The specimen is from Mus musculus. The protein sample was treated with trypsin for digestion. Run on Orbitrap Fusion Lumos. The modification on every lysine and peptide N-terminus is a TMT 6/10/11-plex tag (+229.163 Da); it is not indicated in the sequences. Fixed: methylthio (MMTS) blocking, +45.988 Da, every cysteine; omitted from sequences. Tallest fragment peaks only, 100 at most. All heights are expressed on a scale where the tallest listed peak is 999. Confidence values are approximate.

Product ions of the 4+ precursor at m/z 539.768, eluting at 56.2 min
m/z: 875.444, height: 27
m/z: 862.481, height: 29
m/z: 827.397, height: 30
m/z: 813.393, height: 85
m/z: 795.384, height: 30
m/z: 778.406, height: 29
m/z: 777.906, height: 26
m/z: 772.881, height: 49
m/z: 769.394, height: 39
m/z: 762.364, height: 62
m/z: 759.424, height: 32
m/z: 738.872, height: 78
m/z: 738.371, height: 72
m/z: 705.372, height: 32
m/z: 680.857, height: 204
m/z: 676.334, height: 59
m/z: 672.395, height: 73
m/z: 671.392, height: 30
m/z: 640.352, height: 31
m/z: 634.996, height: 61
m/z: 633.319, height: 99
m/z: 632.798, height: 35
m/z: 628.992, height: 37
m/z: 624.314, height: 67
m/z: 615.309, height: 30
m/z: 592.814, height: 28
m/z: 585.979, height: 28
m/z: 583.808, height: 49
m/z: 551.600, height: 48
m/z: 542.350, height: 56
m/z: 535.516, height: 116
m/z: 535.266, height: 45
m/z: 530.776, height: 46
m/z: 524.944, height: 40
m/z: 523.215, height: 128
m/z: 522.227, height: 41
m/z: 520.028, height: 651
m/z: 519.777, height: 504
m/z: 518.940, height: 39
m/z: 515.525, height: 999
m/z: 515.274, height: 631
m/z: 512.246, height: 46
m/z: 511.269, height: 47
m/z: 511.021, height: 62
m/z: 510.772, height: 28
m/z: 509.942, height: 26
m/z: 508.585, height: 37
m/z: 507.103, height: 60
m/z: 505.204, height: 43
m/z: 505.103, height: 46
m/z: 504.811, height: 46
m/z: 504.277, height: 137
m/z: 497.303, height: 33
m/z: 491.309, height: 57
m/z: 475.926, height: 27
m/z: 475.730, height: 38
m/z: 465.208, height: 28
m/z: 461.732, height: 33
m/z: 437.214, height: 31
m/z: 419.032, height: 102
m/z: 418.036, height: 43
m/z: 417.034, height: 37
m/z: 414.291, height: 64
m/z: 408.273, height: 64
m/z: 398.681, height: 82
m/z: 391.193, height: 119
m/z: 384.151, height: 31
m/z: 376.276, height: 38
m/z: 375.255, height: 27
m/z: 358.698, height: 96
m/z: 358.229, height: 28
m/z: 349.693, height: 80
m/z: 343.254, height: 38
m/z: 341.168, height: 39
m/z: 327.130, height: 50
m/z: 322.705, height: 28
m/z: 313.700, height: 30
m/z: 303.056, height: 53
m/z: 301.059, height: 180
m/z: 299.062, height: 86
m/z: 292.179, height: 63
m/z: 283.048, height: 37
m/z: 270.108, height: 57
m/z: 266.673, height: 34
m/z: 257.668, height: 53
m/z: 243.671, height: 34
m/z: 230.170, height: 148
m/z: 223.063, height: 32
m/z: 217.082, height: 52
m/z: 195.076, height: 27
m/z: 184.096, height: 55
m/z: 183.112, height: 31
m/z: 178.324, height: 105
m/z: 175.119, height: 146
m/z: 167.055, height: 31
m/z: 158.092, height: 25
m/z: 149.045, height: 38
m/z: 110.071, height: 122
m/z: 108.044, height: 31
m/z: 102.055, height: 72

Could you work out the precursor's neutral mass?
Using (m/z − 1.00728) × 4, the mass is 2155.043 Da.

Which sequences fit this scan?
QRS[Phospho]DLSRELEEISER
Match probability: 99%

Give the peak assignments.
515.525 (precursor-H3PO4(4+) 13C) | 515.274 (precursor-H3PO4(4+)) | 680.857 (y11(2+)) | 230.170 (cleaved tag) | 175.119 (y1) | 504.277 (y4) | 391.193 (y3) | 535.516 (precursor-NH3(4+)) | 633.319 (y5) | 398.681 (b4(2+)) | 349.693 (b4-H3PO4(2+)) | 738.872 (y12(2+) 13C) | 738.371 (y12(2+)) | 102.055 (Imm-E) | 624.314 (y10(2+)) | 292.179 (b3-H3PO4(2+)) | 762.364 (y6) | 257.668 (b2(2+)) | 772.881 (y13-H3PO4(2+)) | 551.600 (b11(3+)) | 535.266 (precursor-H2O(4+)) | 341.168 (b3(2+)) | 508.585 (b10(3+)) | 632.798 (b8-NH3(2+)) | 497.303 (b2-NH3) | 615.309 (y5-H2O) | 778.406 (b11-H3PO4(2+) 13C) | 358.229 (b1) | 875.444 (y7) | 777.906 (b11-H3PO4(2+)) | 158.092 (y1-NH3)